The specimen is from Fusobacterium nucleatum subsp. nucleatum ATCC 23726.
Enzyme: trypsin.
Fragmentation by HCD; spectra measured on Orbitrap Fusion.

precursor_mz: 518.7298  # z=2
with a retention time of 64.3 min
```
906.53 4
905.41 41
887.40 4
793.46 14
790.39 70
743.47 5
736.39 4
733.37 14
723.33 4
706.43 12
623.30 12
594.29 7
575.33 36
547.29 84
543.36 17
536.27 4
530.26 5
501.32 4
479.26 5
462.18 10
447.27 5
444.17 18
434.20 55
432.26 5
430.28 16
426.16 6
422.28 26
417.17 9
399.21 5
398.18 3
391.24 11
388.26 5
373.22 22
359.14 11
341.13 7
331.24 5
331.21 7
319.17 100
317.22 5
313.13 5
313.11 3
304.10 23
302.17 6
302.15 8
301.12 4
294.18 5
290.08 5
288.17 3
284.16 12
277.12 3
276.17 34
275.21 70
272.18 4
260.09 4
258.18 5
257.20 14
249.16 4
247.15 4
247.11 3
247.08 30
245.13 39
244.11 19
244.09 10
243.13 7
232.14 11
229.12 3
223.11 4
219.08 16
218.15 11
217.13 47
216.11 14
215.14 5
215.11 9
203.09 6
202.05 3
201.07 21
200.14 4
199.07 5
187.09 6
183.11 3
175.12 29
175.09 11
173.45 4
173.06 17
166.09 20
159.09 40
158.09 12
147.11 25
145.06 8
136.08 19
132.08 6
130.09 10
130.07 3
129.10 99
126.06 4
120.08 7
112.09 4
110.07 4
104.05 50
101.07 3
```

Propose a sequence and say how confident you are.
MDGWIDSGR (prob. 0.99)

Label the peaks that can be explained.
104.05	M immonium
112.09	R-17 immonium
158.09	y1-17
159.09	W immonium
175.12	y1
215.11	y2-17
219.08	a2
232.14	y2
247.08	b2
260.09	internal DSG
302.15	y3-17
304.10	b3
319.17	y3
359.14	internal DGW
417.17	y4-17
434.20	y4
530.26	y5-17
547.29	y5
733.37	y6
790.39	y7
887.40	y8-18
905.41	y8
Probable second peptide in the scan: KYIEIAGIK/2 at m/z 517.82, with y1 147.11, y3 317.22, y4 388.26, y7 743.47, y8 906.53